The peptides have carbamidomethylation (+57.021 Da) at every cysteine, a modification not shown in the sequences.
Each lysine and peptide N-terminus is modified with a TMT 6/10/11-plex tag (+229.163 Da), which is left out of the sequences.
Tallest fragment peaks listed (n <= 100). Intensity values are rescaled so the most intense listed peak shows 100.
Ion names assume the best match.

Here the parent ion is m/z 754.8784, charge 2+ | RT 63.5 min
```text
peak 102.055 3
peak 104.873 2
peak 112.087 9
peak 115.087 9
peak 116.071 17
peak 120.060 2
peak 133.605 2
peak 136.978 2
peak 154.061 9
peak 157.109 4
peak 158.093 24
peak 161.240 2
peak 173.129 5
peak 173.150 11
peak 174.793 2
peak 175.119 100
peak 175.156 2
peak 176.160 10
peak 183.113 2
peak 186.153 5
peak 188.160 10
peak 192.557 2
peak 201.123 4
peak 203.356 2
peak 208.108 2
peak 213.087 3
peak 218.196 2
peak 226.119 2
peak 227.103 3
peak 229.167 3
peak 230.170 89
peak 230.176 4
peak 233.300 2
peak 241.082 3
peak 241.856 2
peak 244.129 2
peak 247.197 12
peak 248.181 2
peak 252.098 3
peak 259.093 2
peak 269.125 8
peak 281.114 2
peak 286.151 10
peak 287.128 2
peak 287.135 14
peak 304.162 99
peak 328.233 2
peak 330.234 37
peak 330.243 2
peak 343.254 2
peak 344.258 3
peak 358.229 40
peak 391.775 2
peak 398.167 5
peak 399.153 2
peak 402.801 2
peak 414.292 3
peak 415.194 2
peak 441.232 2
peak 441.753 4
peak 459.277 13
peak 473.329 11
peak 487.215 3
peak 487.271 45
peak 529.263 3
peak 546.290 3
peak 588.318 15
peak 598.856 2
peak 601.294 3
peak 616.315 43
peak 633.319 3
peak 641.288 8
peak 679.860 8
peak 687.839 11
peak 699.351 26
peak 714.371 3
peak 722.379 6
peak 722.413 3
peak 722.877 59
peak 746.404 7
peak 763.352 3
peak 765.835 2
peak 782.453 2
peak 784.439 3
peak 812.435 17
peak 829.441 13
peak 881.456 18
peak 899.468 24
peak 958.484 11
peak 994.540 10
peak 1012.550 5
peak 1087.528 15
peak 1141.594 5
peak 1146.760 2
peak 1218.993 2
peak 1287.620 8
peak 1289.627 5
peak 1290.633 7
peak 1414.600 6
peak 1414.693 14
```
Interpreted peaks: [(175.119, "y1 +R"), (304.162, "y2 +E"), (546.290, "y4 +LE"), (633.319, "y5 +S"), (746.404, "y6 +L"), (358.229, "b1 +Q"), (487.271, "b2 +E"), (616.315, "b3 +E"), (763.352, "b4 +M[Oxidation]"), (157.109, "y1-H2O"), (158.093, "y1-NH3"), (286.151, "y2-H2O"), (287.135, "y2-NH3"), (415.194, "y3-H2O"), (529.263, "y4-NH3"), (829.441, "y7-CH4SO"), (958.484, "y8-CH4SO"), (1087.528, "y9-CH4SO"), (699.351, "b4-CH4SO"), (812.435, "b5-CH4SO"), (899.468, "b6-CH4SO"), (1012.550, "b7-CH4SO"), (1141.594, "b8-CH4SO"), (330.234, "a1"), (459.277, "a2"), (588.318, "a3"), (722.877, "p-CH4SO++"), (173.129, "internal LS-CO"), (183.113, "internal LS-H2O"), (201.123, "internal LS"), (241.082, "internal EE-H2O"), (259.093, "internal EE"), (102.055, "E immonium"), (112.087, "R-NH3 immonium"), (230.170, "cleaved tag")]
Sequence: QEEM[Oxidation]LSLEER
Posterior probability: 99%
Theoretical neutral mass: 1507.7391 Da
Precursor mass error: +2.1 ppm
Intensity explained: 71%
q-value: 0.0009
Neutral mass: 1507.742 Da
Residues the ladder does not order: L7-E8

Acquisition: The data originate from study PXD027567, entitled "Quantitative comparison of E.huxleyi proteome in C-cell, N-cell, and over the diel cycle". The sample derives from Emiliania huxleyi. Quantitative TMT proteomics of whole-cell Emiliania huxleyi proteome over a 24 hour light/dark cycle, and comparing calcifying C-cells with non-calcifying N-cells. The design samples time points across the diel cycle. The peptides result from digestion with trypsin. Mass spectrometer Q Exactive HF, fragmentation HCD.